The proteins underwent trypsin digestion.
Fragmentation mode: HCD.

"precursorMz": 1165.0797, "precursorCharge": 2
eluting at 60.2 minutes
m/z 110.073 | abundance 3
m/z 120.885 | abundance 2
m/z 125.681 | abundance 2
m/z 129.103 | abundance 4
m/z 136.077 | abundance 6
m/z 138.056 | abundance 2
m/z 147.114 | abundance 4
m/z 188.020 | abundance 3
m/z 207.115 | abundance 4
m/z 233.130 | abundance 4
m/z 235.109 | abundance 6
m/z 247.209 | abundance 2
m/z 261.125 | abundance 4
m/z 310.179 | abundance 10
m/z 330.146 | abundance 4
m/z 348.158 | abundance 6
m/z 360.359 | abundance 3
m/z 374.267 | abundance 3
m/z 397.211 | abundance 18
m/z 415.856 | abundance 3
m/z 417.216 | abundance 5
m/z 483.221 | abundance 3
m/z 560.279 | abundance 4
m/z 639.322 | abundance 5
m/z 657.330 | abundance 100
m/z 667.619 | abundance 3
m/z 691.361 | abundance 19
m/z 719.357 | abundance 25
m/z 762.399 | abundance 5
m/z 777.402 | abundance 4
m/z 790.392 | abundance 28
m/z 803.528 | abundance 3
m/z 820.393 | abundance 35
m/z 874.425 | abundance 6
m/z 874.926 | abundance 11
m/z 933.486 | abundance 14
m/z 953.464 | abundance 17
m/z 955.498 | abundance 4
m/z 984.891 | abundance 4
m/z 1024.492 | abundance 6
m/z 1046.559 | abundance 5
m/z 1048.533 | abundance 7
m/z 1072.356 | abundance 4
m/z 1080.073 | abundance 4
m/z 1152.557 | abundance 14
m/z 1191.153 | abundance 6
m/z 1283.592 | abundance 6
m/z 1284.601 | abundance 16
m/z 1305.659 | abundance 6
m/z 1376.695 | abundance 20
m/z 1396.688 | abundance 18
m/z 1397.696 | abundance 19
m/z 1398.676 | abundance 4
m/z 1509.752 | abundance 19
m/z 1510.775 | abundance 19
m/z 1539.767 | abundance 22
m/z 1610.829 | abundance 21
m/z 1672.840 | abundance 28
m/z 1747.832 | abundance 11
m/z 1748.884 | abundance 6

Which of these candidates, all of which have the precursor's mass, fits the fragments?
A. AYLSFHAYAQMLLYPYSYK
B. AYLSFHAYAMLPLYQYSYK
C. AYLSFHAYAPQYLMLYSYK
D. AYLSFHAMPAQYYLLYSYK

AYLSFHAYAQMLLYPYSYK, option A. The b and y ions that match come to 23 for A, 14 for B, 14 for C and 10 for D.

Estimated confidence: confident, 99%
Identified fragments: immonium H at 110.073 | y1-H2O at 129.103 | immonium Y at 136.077 | y1 at 147.114 | a2 at 207.115 | YP-CO internal at 233.130 | b2 at 235.109 | YP internal at 261.125 | y2 at 310.179 | PYS-H2O internal at 330.146 | PYS internal at 348.158 | y3 at 397.211 | b4-H2O at 417.216 | y4 at 560.279 | y5-H2O at 639.322 | y5 at 657.330 | a6 at 691.361 | b6 at 719.357 | a7 at 762.399 | b7 at 790.392 | y6 at 820.393 | y14(2+) at 874.425 | y14(2+) iso1 at 874.926 | y7 at 933.486 | b8 at 953.464 | b9 at 1024.492 | y8 at 1046.559 | b10 at 1152.557 | b11 at 1283.592 | y10 at 1305.659 | y11 at 1376.695 | b12 at 1396.688 | b12 iso1 at 1397.696 | b13 at 1509.752 | y12 at 1539.767 | y13 at 1610.829 | b14 at 1672.840 | y14 at 1747.832